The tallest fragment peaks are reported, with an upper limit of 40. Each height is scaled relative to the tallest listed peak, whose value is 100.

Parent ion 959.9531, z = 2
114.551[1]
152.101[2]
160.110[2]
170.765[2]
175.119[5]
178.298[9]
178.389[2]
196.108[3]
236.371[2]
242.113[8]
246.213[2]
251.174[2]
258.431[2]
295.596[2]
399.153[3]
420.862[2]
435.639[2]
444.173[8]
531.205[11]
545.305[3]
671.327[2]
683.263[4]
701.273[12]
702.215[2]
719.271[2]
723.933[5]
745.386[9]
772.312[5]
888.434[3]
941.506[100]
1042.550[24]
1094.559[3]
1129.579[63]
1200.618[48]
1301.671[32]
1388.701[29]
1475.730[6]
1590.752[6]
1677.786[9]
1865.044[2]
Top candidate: [+57.0215]-SPSDSSTASTPVAEQIER (0.65)
Neutral mass: 1917.892 Da
Peak identities: y_1 175.119; y_4 545.305; y_6 745.386; y_8 941.506; y_9 1042.550; y_10 1129.579; y_11 1200.618; y_12 1301.671; y_13 1388.701; y_14 1475.730; y_15 1590.752; y_16 1677.786; b_2 242.113; b_4 444.173; b_5 531.205; b_7 719.271; b_7-H2O 701.273; b_8-H2O 772.312

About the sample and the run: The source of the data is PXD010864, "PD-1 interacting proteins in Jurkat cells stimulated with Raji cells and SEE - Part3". The analysed material came from Homo sapiens. Affinity purification-mass spectrometry of Twin-Strep-tagged PD-1 expressed in Jurkat T cells to define the PD-1 interactome after contact with Raji B cells, with or without PD-L1 and the superantigen SEE. Cells were lysed before or 2 and 5 min after contact, with untagged PD-1 Jurkat cells as specificity controls, in three biological replicates. The runs here are peak lists from data-dependent runs used for spectral library building. Protease used: trypsin. Mass spectrometer: Orbitrap Fusion Lumos. Processing: isotope clusters collapsed and converted to charge 1; other peaks left as measured.